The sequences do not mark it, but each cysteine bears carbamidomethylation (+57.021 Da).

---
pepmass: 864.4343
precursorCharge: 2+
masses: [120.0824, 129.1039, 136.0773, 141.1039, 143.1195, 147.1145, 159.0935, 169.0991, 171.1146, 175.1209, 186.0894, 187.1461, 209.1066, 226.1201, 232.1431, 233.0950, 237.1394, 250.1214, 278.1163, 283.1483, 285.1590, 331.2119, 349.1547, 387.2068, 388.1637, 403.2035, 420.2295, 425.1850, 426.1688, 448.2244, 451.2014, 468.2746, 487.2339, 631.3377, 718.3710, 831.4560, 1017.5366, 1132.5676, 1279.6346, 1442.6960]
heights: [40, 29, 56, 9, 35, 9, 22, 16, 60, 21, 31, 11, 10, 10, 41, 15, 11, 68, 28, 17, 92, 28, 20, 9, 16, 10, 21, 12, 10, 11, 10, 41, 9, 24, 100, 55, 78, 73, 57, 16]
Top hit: no reliable match

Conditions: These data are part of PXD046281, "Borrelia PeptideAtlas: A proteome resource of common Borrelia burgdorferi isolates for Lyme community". The specimen is from Borreliella burgdorferi. Experimental condition: strain: B31; time: stationary phase; method: Q Exactive.